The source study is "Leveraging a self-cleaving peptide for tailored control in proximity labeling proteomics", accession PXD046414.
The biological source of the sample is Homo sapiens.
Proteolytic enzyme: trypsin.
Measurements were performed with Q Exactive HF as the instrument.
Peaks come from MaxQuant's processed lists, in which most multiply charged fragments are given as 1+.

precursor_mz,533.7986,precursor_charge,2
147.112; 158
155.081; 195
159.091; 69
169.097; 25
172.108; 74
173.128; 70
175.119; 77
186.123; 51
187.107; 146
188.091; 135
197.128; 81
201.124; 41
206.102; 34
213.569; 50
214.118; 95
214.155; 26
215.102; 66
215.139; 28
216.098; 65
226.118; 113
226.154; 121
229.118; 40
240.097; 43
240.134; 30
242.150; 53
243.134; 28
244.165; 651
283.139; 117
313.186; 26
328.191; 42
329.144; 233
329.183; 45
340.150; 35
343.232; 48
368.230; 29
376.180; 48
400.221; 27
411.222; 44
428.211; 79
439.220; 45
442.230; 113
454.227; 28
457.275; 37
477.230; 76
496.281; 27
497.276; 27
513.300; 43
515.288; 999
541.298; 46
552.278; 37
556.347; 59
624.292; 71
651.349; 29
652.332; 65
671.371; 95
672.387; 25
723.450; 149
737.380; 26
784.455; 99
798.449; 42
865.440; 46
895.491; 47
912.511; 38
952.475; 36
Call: GPQIDVNVPK (prob. 0.99)
Modified residues: none
Monoisotopic mass: 1065.5819 Da
Species: Homo sapiens
Measured neutral mass: 1065.583 Da
Order not shown by the fragments: G1-P2
Annotated peaks:
244.165 → y2+
329.144 → internal DVN
155.081 → b2+
147.112 → y1+
226.154 → y2-H2O+
283.139 → b3+
442.230 → internal IDVN
784.455 → y7+
671.371 → y6+
428.211 → internal DVNV
556.347 → y5+
343.232 → y3+
895.491 → y8-NH3+
912.511 → y8+
457.275 → y4+
454.227 → internal PQID
496.281 → y9-H2O++
313.186 → internal VNV